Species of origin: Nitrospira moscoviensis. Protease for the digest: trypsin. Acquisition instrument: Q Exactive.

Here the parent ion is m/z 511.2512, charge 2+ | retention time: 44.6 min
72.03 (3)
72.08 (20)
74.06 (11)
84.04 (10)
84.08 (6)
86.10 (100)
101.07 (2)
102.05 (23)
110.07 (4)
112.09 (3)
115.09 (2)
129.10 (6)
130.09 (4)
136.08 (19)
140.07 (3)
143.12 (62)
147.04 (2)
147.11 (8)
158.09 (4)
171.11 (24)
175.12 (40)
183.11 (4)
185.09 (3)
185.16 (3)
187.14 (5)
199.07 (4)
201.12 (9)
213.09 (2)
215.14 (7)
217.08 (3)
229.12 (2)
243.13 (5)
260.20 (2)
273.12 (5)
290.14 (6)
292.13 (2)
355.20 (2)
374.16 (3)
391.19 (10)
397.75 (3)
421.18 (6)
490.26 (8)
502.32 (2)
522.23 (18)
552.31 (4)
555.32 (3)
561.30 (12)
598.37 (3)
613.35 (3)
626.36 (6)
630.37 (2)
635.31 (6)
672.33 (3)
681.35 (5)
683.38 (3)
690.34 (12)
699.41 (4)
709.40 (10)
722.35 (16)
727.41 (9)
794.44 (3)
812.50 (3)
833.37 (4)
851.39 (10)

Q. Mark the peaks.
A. y1 +R at 175.12; y2 +D at 290.14; y3 +M at 421.18; y4 +T at 522.23; y5 +L at 635.31; y6 +S at 722.35; y7 +E at 851.39; b2 +GL at 171.11; y1-NH3 at 158.09; y2-NH3 at 273.12; y7-H2O at 833.37; a2 at 143.12; int(SL-H2O) at 183.11; int(LT-CO) at 187.14; int(ES-H2O) at 199.07; int(SL) at 201.12; int(LT) at 215.14; int(ES) at 217.08; int(LE) at 243.13; immonium T at 74.06; immonium E-H2O at 84.04; immonium L/I at 86.10; immonium E at 102.05; immonium R-NH3 at 112.09

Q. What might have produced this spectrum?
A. GLESLTMDR, very strong, 99%

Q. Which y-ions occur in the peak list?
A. y1, y2, y3, y4, y5, y6 and y7.

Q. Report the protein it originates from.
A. Argininosuccinate synthase (argG, A0A0K2G8A9), residues 290 to 298.